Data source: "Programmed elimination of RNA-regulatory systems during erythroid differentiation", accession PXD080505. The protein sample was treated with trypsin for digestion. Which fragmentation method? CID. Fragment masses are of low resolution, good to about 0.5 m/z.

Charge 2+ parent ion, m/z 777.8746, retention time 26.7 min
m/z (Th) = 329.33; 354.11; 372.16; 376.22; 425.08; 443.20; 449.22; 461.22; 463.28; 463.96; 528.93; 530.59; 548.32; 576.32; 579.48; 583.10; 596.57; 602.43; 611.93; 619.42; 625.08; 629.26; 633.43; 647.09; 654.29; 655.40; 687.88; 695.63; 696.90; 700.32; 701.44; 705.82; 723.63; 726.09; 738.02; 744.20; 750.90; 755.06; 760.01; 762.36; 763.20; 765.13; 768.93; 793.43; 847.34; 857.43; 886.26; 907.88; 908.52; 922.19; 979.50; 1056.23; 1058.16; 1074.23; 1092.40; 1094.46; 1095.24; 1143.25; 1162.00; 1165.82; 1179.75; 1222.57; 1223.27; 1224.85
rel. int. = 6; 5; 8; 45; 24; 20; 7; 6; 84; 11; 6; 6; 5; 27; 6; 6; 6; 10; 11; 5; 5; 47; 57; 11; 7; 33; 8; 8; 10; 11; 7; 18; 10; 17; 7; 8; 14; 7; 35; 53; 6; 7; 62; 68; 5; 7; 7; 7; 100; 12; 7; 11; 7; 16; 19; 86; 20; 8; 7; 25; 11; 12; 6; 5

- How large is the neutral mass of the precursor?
  The calculation (m/z − 1.00728) × 2 returns 1553.735 Da.

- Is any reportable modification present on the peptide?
  Yes. Mods: carbamidomethylation on C9 and a TMT 6/10/11-plex tag on K13.

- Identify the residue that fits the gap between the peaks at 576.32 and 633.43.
  The spacing comes out at 57.11. That corresponds to glycine (G), residue mass 57.02.

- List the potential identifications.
  SGTSGAWDC(+57.02)GLSK(+229.16) [0.99]

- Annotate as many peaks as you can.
  372.16 (b5-H2O) | 376.22 (y1) | 443.20 (b6-H2O) | 461.22 (b6) | 463.28 (y2) | 576.32 (y3) | 611.93 (y9++) | 629.26 (b7-H2O) | 633.43 (y4) | 655.40 (y10++) | 696.90 (y11-H2O++) | 705.82 (y11++) | 744.20 (b8-H2O) | 762.36 (b8) | 763.20 (b8 iso1) | 768.93 (precursor-H2O++) | 793.43 (y5) | 908.52 (y6) | 922.19 (b9) | 1092.40 (b11) | 1094.46 (y7) | 1222.57 (y9)

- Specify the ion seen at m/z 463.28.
  The ion observed at m/z 463.28 is y2. It represents the last 2 residues (SK), charge 1+.

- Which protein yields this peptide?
  Docking protein 1 (Dok1, P97465, Mus musculus), residues 456 to 468.

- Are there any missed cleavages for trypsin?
  There are none.